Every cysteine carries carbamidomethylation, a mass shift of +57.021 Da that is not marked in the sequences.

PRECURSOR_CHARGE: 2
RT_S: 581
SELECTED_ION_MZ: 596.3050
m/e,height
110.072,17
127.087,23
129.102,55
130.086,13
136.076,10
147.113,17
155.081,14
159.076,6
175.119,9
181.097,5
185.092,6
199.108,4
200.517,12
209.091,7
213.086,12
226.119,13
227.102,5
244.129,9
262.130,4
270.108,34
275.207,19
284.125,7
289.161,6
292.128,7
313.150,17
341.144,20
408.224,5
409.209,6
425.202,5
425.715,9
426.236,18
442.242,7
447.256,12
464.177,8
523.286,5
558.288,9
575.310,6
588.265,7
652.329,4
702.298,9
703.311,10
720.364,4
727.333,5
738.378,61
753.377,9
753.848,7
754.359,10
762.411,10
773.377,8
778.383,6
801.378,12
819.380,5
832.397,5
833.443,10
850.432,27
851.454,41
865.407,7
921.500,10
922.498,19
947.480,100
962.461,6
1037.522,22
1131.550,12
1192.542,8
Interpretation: GPDAIYQGDKK
Conf.: near certain, 99%
Mods: none; Elemental formula: C52H82N14O18; Calculated mass: 1190.5932 Da; Matched intensity: 55%; Bond coverage: 8 of 10; Species: Apis mellifera
Ion assignments: 738.378 [y6] | 129.102 [y1-H2O] | 851.454 [y7] | 270.108 [b3] | 127.087 [a2] | 1037.522 [y9] | 341.144 [b4] | 922.498 [y8] | 275.207 [y2] | 426.236 [y7++] | 147.113 [y1] | 313.150 [a4] | 155.081 [b2] | 130.086 [y1-NH3] | 213.086 [int PD] | 447.256 [y4] | 833.443 [y7-H2O] | 136.076 [imm. Y] | 244.129 [int DK] | 558.288 [y5-NH3] | 464.177 [int YQGD] | 284.125 [int PDA] | 292.128 [int YQ] | 185.092 [int PD-CO] | 575.310 [y5] | 727.333 [b7-H2O] | 720.364 [y6-H2O]

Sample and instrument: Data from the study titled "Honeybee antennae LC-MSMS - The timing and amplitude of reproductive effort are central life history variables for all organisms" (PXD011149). Sample from Apis mellifera. Enzymatic digestion was performed using trypsin. Run on Q Exactive.